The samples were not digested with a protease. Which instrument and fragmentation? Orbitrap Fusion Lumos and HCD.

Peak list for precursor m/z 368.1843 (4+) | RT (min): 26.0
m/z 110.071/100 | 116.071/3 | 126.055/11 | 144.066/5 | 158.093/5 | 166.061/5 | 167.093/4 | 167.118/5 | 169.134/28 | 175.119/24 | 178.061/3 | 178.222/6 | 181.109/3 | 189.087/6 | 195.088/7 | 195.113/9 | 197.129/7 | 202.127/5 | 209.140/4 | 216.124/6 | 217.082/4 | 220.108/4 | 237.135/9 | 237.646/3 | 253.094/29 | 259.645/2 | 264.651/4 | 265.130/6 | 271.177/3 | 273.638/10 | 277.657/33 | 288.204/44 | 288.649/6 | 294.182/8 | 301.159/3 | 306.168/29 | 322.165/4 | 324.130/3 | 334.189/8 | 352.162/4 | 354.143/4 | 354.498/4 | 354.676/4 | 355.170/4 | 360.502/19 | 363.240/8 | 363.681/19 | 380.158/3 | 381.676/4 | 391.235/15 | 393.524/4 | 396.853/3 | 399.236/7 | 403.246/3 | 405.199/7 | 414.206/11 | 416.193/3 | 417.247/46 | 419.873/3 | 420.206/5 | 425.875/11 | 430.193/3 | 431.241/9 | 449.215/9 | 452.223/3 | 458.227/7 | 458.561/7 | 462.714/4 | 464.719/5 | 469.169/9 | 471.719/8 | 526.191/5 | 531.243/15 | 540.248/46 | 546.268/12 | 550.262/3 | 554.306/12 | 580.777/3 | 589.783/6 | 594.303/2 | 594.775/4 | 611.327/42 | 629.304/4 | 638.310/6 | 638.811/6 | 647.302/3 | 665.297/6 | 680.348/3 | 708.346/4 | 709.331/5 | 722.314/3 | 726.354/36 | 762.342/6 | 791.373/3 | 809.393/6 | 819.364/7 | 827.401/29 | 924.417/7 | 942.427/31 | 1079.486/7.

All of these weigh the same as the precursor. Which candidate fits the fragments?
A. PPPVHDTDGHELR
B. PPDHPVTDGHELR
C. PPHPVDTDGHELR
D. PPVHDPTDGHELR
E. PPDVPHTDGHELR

A, that is, PPPVHDTDGHELR.

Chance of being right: 99%
Fragment annotation:
H immonium: 110.071
y3: 417.247
y9²⁺: 540.248
y2: 288.204
y5: 611.327
y6: 726.354
y4²⁺: 277.657
y8: 942.427
HD internal: 253.094
y7: 827.401
y5²⁺: 306.168
PV-CO internal: 169.134
y1: 175.119
y6²⁺: 363.681
y9³⁺: 360.502
b4: 391.235
y9-H2O²⁺: 531.243
y4: 554.306
PPVHD internal: 546.268
y7²⁺: 414.206
y11³⁺: 425.875
b2: 195.113
HDTD internal: 469.169
PPVH internal: 431.241
PVHD internal: 449.215
VH internal: 237.135
PPV internal: 294.182
a4: 363.240
y8²⁺: 471.719
PVH internal: 334.189
y7-H2O²⁺: 405.199
y9: 1079.486
y12³⁺ M+1: 458.561
GH internal: 195.088
PV internal: 197.129
y12³⁺: 458.227
y3-H2O: 399.236
y8-H2O: 924.417
y11²⁺ M+1: 638.811
DT-CO internal: 189.087
y10²⁺: 589.783
y11²⁺: 638.310
y7-H2O: 809.393
y6-NH3: 709.331
y1-NH3: 158.093
a2: 167.118
y11-H2O²⁺: 629.304
DT internal: 217.082
b6²⁺: 322.165
GH-CO internal: 167.093
y6-H2O²⁺: 354.676
y8-H2O²⁺: 462.714
b5²⁺: 264.651
y6-NH3²⁺: 355.170
y10³⁺: 393.524
y6-H2O: 708.346
VHD internal: 352.162
HDT internal: 354.143
VH-CO internal: 209.140
PVHDT internal: 550.262
y2-NH3: 271.177
GHE internal: 324.130
y10-H2O²⁺: 580.777
y5-NH3: 594.303